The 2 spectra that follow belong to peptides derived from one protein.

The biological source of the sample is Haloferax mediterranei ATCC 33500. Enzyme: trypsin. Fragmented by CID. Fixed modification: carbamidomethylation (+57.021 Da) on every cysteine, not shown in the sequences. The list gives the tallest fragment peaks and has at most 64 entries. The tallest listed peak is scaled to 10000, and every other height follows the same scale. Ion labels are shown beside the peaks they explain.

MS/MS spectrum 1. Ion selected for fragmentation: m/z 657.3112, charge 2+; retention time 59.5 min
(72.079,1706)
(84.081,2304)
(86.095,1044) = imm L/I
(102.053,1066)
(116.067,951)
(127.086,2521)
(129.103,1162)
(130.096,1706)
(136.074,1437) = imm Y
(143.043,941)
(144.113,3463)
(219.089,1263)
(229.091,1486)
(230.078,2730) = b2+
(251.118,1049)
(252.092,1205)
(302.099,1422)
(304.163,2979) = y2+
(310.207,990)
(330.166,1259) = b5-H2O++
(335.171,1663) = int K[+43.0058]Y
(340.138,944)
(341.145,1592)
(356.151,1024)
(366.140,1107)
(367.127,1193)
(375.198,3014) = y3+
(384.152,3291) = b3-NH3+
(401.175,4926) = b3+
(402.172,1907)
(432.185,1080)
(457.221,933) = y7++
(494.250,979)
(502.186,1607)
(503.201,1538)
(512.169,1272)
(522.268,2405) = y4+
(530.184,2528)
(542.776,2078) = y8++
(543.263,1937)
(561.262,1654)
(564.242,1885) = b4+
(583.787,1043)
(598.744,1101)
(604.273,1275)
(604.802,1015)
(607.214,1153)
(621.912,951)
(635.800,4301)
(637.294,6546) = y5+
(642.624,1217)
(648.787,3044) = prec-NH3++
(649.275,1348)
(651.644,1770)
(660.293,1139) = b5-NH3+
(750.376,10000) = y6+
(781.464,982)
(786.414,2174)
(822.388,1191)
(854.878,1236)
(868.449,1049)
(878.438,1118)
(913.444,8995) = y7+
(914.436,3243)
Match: DNK[+43.0058]YLDFAER [90%]

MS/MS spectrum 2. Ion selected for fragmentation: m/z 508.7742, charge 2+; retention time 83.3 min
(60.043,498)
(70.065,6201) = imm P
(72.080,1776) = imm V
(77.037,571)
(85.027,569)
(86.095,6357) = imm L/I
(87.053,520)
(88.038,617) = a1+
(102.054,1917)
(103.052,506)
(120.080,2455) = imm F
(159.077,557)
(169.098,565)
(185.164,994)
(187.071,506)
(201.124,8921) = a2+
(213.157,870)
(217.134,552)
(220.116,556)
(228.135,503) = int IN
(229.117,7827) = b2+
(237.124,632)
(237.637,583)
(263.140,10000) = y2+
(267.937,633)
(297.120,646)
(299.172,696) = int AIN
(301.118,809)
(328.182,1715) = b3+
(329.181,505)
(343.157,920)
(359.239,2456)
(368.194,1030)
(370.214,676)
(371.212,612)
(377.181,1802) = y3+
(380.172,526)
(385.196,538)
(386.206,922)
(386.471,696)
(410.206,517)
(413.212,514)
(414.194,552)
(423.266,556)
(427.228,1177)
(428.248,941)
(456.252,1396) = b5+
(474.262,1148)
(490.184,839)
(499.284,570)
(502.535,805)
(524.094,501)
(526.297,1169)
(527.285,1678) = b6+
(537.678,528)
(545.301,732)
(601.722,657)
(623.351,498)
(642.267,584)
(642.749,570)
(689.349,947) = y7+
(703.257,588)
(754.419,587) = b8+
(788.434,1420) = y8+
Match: DIVGAAINPF [98%]

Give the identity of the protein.
A-type ATP synthase subunit B (atpB, I3R1D2).

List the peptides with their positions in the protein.
DIVGAAINPF (108-117), DNKYLDFAER (401-410).

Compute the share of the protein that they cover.
Covered: 20 of 468 residues = 4%.